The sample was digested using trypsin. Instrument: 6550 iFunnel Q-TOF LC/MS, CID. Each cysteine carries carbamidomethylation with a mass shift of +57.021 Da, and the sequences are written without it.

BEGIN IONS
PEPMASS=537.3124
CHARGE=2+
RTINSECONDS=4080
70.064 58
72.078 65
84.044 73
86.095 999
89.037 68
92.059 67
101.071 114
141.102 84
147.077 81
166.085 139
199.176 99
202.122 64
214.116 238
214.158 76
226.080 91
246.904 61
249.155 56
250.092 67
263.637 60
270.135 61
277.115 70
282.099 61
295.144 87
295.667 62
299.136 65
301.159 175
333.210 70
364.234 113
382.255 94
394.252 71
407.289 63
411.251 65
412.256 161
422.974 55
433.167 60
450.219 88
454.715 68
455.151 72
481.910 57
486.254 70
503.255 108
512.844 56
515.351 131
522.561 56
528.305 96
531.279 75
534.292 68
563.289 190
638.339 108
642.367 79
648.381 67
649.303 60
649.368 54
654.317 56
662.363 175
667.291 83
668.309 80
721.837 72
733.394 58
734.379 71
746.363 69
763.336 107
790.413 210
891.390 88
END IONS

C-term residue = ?
Arginine, R.

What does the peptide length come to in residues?
Residue count: 11.

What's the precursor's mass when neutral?
The neutral mass is 1072.610 Da, from (m/z − 1.00728) × 2.

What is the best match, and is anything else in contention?
LGLGAVIMGSR (0.99)

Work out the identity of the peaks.
86.095 is L/I immonium, 790.413 is y8, 563.289 is y5, 301.159 is y3-H2O, 662.363 is y6, 412.256 is b5, 528.305 is prec-H2O++, 450.219 is y4, 394.252 is b5-H2O, 72.078 is V immonium, 733.394 is y7

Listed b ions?
b5.